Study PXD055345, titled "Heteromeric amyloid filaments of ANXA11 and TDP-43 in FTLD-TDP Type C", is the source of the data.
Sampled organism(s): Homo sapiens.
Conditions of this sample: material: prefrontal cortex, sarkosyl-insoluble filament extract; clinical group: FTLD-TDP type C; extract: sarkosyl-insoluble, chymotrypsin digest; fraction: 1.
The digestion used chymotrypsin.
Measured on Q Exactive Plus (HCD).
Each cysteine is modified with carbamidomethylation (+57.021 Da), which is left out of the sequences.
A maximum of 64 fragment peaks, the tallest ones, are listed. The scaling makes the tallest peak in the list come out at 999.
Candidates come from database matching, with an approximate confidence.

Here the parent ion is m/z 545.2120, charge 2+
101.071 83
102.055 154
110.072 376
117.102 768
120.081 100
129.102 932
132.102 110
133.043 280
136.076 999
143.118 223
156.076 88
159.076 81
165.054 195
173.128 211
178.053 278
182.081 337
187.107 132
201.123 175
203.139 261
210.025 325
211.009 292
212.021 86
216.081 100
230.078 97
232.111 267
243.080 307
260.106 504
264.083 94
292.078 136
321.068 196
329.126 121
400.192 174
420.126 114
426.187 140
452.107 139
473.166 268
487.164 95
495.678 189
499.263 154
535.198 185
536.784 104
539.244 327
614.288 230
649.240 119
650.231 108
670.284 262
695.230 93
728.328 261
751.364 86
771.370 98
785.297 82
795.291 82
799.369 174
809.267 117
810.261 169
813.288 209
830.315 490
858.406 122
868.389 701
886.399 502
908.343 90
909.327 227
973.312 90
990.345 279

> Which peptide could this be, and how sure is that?
VCCMKDNY
Certainty: 0.99

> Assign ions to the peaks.
ion	m/z
Imm-Y	136.076
b2	260.106
y6	830.315
y1	182.081
y4	539.244
Imm-C(cam)	133.043
y7	990.345
a2	232.111
y5	670.284
y6-NH3	813.288
y7(2+)	495.678
CMKD internal	535.198
CCM internal	452.107
y7-NH3(2+)	487.164
y7-NH3	973.312
b7	908.343

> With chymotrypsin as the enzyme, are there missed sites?
Missed cleavages: none.

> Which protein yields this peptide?
Protein-arginine deiminase type-2 (PADI2, Q9Y2J8), residues 311 to 318.

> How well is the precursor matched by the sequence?
The mass error is +0.5 ppm, as the calculated m/z is 545.2117.